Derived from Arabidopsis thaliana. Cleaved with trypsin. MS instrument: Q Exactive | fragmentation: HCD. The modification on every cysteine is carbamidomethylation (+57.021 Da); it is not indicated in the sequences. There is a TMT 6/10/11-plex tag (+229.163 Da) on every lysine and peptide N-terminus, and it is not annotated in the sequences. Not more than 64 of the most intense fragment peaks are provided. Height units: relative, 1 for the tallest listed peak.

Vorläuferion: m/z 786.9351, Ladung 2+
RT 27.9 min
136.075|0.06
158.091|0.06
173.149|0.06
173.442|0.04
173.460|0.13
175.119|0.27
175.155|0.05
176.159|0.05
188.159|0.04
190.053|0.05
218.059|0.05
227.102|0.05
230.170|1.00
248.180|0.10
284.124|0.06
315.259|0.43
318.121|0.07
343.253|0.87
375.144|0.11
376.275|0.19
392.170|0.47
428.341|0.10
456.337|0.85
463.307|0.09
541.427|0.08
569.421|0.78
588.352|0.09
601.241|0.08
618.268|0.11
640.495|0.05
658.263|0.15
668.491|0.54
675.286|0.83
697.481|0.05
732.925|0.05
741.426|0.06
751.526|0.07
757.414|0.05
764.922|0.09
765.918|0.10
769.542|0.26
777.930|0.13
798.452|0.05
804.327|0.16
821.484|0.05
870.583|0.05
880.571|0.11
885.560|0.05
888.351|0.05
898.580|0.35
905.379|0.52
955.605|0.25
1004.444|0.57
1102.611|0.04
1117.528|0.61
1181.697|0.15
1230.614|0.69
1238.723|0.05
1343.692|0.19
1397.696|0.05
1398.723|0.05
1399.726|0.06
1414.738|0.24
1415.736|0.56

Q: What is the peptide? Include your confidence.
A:
1. LLLVTEGPEGCR 0.99

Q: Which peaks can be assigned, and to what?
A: 158.091 is y1-NH3, 175.119 is y1, 218.059 is int GC, 227.102 is int PE, 230.170 is intact tag, 284.124 is int EGP, 315.259 is a1, 318.121 is y2-NH3, 343.253 is b1, 375.144 is y3-NH3, 392.170 is y3, 428.341 is a2, 456.337 is b2, 541.427 is a3, 569.421 is b3, 601.241 is y5-NH3, 618.268 is y5, 640.495 is a4, 658.263 is y6-NH3, 668.491 is b4, 675.286 is y6, 751.526 is b5-H2O, 769.542 is b5, 777.930 is p-H2O^2+, 804.327 is y7, 870.583 is a6, 880.571 is b6-H2O, 888.351 is y8-NH3, 898.580 is b6, 905.379 is y8, 955.605 is b7, 1004.444 is y9, 1117.528 is y10, 1181.697 is b9, 1230.614 is y11, 1238.723 is b10

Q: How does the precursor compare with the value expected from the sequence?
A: The computed m/z is 786.9345; the error is therefore +0.8 ppm.

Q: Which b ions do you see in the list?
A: b1, b2, b3, b4, b5, b6, b7, b9 and b10.

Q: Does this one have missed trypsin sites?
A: No.